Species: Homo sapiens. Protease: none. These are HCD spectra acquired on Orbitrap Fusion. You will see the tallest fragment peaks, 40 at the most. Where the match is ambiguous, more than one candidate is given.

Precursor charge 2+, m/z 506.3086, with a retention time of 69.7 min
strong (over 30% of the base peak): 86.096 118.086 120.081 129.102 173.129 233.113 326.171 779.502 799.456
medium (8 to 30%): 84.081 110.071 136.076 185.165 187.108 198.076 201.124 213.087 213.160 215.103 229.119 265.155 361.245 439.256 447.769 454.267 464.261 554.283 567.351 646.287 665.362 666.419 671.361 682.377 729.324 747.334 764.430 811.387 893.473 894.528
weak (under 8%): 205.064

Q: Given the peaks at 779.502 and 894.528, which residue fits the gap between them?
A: A gap of 115.026 fits aspartate (D), residue mass 115.027.

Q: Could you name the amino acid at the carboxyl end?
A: It is valine (V).

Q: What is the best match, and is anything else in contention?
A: VLKPDLIDV
ID confidence: very strong

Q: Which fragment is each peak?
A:
* 118.086 = y1
* 233.113 = y2
* 671.361 = y6
* 799.456 = y7
* 213.160 = b2
* 666.419 = b6
* 779.502 = b7
* 894.528 = b8
* 447.769 = b8^2+
* 215.103 = y2-H2O
* 439.256 = b8-NH3^2+
* 185.165 = a2
* 201.124 = internal DL-CO
* 213.087 = internal PD
* 229.119 = internal DL
* 326.171 = internal PDL
* 454.267 = internal LKPD
* 554.283 = internal PDLID
* 84.081 = immonium K-NH3
* 86.096 = immonium L/I

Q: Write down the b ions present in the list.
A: b2, b6, b7 and b8.

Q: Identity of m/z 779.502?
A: m/z 779.502 = b7; the first 7 residues (VLKPDLI), charge 1+.

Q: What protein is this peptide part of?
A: Exportin-6 (XPO6, Q96QU8), residues 612 to 620.